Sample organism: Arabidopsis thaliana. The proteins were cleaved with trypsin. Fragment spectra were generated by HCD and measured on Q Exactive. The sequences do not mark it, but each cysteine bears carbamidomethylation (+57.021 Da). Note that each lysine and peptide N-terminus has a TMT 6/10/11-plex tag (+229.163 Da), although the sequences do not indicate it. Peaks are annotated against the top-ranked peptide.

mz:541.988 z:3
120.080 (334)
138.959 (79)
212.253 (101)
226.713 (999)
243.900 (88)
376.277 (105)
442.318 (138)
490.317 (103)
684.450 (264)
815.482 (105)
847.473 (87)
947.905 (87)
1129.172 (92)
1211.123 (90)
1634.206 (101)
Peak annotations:
mz,ion
120.08,immonium F
376.28,y1
442.32,b2
490.32,y2
684.45,b4
815.48,b5
Candidates:
#1 VLLEMFTANK - high
Mods: only the fixed ones; Monoisotopic mass: 1622.9471 Da; Matched intensity: 38%; Bonds covered: 5 of 9; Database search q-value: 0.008; Neutral mass: 1622.942 Da; Residues the ladder does not order: V1-L2, L3-E4, F6-A8